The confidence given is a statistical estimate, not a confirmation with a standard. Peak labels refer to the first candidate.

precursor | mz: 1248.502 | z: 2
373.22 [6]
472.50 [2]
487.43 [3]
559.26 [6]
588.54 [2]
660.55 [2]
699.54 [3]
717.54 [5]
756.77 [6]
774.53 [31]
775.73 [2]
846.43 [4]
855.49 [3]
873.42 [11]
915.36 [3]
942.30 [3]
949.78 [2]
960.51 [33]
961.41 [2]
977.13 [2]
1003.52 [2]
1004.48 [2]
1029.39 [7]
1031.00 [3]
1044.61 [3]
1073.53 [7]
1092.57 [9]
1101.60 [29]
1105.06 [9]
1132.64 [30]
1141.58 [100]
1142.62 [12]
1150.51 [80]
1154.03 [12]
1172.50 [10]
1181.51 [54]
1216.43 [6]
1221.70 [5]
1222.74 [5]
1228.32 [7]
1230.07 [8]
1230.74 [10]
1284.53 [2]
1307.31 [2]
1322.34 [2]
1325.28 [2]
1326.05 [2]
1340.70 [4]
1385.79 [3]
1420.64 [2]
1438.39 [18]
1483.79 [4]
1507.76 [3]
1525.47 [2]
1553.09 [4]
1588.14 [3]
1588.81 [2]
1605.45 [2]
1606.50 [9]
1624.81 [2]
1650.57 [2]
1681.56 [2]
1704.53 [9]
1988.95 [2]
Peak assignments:
373.22 → y3 +TPR
559.26 → y5 +SV
717.54 → y7 +GT
774.53 → y8 +G
873.42 → y9 +V
960.51 → y10 +S
1073.53 → y11 +L
1483.79 → y14 +NES(ph)
846.43 → b5
855.49 → y9-H2O
1385.79 → y14-H3PO4
487.43 → b3-H3PO4
915.36 → b6-H3PO4
1029.39 → b7-H3PO4
1325.28 → b9-H3PO4
1438.39 → b10-H3PO4
1525.47 → b11-H3PO4
1605.45 → b11-H2O
1606.50 → b11-NH3
1704.53 → b12-H2O
1681.56 → b13-H3PO4
1228.32 → a8
961.41 → y10 13C
Proposed sequence: (tmt)-T(ph)SSTC(cam)S(ph)NES(ph)LSVGGTSVTPR [speculative, 35%] / (tmt)-TSS(ph)TC(cam)S(ph)NES(ph)LSVGGTSVTPR [speculative, 30%] / (tmt)-TS(ph)STC(cam)S(ph)NES(ph)LSVGGTSVTPR [speculative, 25%] / (tmt)-TSST(ph)C(cam)S(ph)NES(ph)LSVGGTSVTPR [speculative, 5%]
The fragments leave the site open.
Protein match: TBC1 domain family member 4 (TBC1D4, O60343); Position in protein: 749-768; Taxon: Homo sapiens; Neutral mass: 2494.989 Da

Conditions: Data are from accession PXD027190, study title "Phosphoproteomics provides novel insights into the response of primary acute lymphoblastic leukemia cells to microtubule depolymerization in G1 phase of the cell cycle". Organism of origin: Homo sapiens. Recorded for this sample: strain: ALL-5 primary acute lymphoblastic leukemia cells; material: cells (G1 phase, elutriated); health: acute lymphoblastic leukemia; medium: Iscove's Modified Dulbecco's Medium with supplements; extract: phosphopeptide enriched (TiO2 and Fe-NTA). Digestion: trypsin. For these measurements the instrument was Orbitrap Fusion Lumos. Fragment masses are of low resolution, good to about 0.5 m/z.